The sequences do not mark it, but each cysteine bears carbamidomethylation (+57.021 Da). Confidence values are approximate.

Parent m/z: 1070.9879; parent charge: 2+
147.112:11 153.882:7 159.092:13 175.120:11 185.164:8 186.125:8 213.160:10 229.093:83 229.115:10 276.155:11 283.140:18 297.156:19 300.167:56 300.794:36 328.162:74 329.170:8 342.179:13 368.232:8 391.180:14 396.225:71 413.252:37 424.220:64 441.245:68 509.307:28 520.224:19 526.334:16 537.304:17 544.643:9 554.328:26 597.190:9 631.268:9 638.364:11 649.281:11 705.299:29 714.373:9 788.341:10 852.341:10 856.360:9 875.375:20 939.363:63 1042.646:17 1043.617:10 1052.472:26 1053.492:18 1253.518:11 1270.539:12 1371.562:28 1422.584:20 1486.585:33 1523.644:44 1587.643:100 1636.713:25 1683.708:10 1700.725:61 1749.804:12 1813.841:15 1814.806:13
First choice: GGNVLITDTW[Dioxidation]ISM[Oxidation]GQEDEK
Estimated confidence: 0.90
Formula: C89H141N23O36S
Monoisotopic mass: 2139.9630 Da
Precursor error: -0.8 ppm
Matched intensity: 71%
Bonds covered: 15 of 18
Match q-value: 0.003
Taxon: Rattus norvegicus
Measured neutral mass: 2139.961 Da
Assignments:
y1+: 147.11
immonium W: 159.09
internal VL-CO: 185.16
internal VL: 213.16
b3+: 229.09
y2+: 276.16
a4+: 300.17
b4+: 328.16
y3+: 391.18
a5+: 413.25
b5-NH3+: 424.22
b5+: 441.25
y4+: 520.22
a6+: 526.33
b6-NH3+: 537.30
b6+: 554.33
y6+: 705.30
y7-CH4SO+: 788.34
y7+: 852.34
y8-CH4SO+: 875.38
y8+: 939.36
y9+: 1052.47
y10-NH3+: 1253.52
y10+: 1270.54
y11+: 1371.56
y12+: 1486.59
y13-CH4SO+: 1523.64
y13+: 1587.64
y14-NH3+: 1683.71
y14+: 1700.73
y15-CH4SO+: 1749.80
y15+: 1813.84

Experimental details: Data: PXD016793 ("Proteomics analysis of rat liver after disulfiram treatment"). Organism of origin: Rattus norvegicus. Experimental condition: strain: Sprague-Dawley; material: liver; treatment: disulfiram; dose: 100 mg/kg body weight; medium: standard diet; time: 12 weeks. The protease here was trypsin. Fragmentation was carried out by HCD, with Q Exactive as the instrument.